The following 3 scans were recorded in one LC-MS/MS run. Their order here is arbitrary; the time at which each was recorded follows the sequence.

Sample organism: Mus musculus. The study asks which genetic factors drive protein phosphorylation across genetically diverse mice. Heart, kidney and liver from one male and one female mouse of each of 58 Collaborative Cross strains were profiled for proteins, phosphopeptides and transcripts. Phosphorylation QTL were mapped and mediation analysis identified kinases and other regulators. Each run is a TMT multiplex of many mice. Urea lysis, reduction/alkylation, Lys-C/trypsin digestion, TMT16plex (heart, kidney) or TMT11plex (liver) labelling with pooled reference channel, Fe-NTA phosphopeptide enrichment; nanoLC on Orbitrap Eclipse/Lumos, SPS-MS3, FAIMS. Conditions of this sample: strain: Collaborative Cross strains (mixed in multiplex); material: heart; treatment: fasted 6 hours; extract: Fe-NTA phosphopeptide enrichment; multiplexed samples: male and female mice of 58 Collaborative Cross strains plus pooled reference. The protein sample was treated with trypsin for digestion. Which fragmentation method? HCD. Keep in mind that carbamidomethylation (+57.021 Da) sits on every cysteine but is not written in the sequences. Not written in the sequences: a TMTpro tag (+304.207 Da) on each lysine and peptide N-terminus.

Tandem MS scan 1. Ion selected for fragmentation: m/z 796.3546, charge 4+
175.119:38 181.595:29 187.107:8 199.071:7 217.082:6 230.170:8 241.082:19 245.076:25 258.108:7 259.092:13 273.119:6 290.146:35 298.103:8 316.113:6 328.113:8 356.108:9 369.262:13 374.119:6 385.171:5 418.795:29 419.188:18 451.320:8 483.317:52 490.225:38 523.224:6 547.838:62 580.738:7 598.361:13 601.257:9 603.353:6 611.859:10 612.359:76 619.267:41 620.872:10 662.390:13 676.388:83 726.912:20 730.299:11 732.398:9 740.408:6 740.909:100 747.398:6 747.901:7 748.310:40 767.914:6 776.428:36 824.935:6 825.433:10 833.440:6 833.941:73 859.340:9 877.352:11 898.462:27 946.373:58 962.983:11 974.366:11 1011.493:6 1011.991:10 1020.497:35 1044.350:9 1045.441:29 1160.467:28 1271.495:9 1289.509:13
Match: KVEEEQEADEEDVS(+79.97)EEEAEDR
ID confidence: 99%
Fragment assignments:
175.119 → y1
290.146 → y2
419.188 → y3
490.225 → y4
619.267 → y5
748.310 → y6
877.352 → y7
1044.350 → y8
369.262 → b1²⁺
418.795 → b2²⁺
483.317 → b3²⁺
547.838 → b4²⁺
612.359 → b5²⁺
676.388 → b6²⁺
740.909 → b7²⁺
776.428 → b8²⁺
833.941 → b9²⁺
898.462 → b10²⁺
962.983 → b11²⁺
1020.497 → b12²⁺
273.119 → y2-NH3
601.257 → y5-H2O
730.299 → y6-H2O
859.340 → y7-H2O
946.373 → y8-H3PO4
1045.441 → y9-H3PO4
523.224 → y9-H3PO4²⁺
1160.467 → y10-H3PO4
580.738 → y10-H3PO4²⁺
1289.509 → y11-H3PO4
603.353 → b5-H2O²⁺
732.398 → b7-NH3²⁺
767.914 → b8-NH3²⁺
824.935 → b9-H2O²⁺
825.433 → b9-NH3²⁺
1011.493 → b12-H2O²⁺
1011.991 → b12-NH3²⁺
217.082 → int. DE-CO
241.082 → int. EE-H2O
245.076 → int. DE
258.108 → int. EQ
259.092 → int. EE
298.103 → int. EAD-H2O
316.113 → int. EAD
356.108 → int. DEE-H2O
374.119 → int. DEE
Recorded at 33.4 min

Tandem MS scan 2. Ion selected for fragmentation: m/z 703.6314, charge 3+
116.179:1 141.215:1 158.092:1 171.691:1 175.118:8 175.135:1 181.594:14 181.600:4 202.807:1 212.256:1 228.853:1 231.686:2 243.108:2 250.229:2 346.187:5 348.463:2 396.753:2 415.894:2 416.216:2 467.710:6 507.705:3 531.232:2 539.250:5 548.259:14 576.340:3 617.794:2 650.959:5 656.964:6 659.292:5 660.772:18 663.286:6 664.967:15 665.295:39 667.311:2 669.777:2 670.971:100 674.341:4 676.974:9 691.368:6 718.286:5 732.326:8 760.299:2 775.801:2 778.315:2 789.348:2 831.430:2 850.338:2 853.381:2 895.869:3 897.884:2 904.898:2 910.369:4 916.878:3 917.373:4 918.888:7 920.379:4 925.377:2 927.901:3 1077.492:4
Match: RDDAS(+79.97)MDRDDNQMR
ID confidence: 99%
Fragment assignments:
175.118 → y1
548.259 → y4
663.286 → y5
778.315 → y6
467.710 → y7²⁺
576.340 → b2
691.368 → b3
346.187 → b3²⁺
158.092 → y1-NH3
531.232 → y4-NH3
760.299 → y6-H2O
660.772 → y11-H3PO4²⁺
718.286 → y12-H3PO4²⁺
775.801 → y13-H3PO4²⁺
674.341 → b3-NH3
831.430 → b5-H3PO4
416.216 → b5-H3PO4²⁺
1077.492 → b7-H3PO4
539.250 → b7-H3PO4²⁺
732.326 → b10-H3PO4²⁺
789.348 → b11-H3PO4²⁺
853.381 → b12-H3PO4²⁺
670.971 → precursor-H3PO4³⁺
243.108 → int. NQ
Recorded at 8.7 min

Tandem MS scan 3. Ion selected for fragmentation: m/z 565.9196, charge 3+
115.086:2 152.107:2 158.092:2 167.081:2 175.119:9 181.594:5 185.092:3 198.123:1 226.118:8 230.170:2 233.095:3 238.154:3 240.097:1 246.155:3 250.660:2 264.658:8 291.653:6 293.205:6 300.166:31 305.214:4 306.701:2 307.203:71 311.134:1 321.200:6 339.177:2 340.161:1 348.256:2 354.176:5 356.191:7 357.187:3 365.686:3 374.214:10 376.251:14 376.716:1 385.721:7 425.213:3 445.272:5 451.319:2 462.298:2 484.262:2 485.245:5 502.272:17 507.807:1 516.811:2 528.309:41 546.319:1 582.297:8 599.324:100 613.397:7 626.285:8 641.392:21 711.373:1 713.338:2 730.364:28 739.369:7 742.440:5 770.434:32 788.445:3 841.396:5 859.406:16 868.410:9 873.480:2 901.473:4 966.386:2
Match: AS(+79.97)T(+79.97)IEMPQQAR
ID confidence: 99%
Fragment assignments:
175.119 → y1
246.155 → y2
374.214 → y3
502.272 → y4
599.324 → y5
300.166 → y5²⁺
730.364 → y6
365.686 → y6²⁺
859.406 → y7
376.251 → b1
966.386 → b5
158.092 → y1-NH3
357.187 → y3-NH3
484.262 → y4-H2O
485.245 → y4-NH3
582.297 → y5-NH3
291.653 → y5-NH3²⁺
713.338 → y6-NH3
841.396 → y7-H2O
445.272 → b2-H3PO4
626.285 → b3-H3PO4
739.369 → b4-H3PO4
868.410 → b5-H3PO4
348.256 → a1
198.123 → int. PQ-CO
226.118 → int. PQ
354.176 → int. PQQ
425.213 → int. PQQA
305.214 → tag ion
Recorded at 40.2 min